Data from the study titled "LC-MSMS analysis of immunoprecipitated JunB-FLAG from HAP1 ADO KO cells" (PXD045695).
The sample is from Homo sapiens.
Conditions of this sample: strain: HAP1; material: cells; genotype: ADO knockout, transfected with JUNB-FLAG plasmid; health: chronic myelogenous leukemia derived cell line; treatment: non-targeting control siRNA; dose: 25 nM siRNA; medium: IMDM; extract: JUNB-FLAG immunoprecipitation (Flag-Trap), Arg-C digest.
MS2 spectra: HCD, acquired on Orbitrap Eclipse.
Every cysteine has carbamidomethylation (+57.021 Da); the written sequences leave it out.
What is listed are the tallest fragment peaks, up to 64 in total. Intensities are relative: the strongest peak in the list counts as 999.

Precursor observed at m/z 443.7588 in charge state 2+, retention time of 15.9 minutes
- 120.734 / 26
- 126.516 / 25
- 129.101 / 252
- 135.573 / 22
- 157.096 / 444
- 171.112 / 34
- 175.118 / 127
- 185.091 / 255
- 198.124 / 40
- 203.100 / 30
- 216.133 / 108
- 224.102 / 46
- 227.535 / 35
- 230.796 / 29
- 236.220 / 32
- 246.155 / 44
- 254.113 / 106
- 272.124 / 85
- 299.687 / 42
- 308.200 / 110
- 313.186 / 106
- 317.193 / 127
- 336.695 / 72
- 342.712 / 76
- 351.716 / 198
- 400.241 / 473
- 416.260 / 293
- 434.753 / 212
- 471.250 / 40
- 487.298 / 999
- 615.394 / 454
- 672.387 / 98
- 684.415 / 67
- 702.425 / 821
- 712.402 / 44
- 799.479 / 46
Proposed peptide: SPSKAVAAR
Match confidence: confident, 99%
Could also be: none in contention
Monoisotopic mass: 885.5032 Da
Precursor mass error: -0.2 ppm
Cleavages seen: 8 of 8
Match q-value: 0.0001
Source protein: Protein transport protein Sec61 subunit beta (SEC61B, P60468)
Protein's organism: Homo sapiens
Precursor neutral mass: 885.503 Da
Fragment ions:
- y5, 487.298
- y7, 702.425
- y8^2, 400.241
- y6, 615.394
- a2, 157.096
- y4, 416.260
- b2, 185.091
- p-H2O^2, 434.753
- y7^2, 351.716
- y1, 175.118
- y3, 317.193
- y6^2, 308.200
- int SK, 216.133
- int PSK, 313.186
- b3-H2O, 254.113
- b3, 272.124
- y7-H2O^2, 342.712
- y7-H2O, 684.415
- y8, 799.479
- y2, 246.155
- b8, 712.402
- y6-NH3^2, 299.687
- int SK-H2O, 198.124
- int AV, 171.112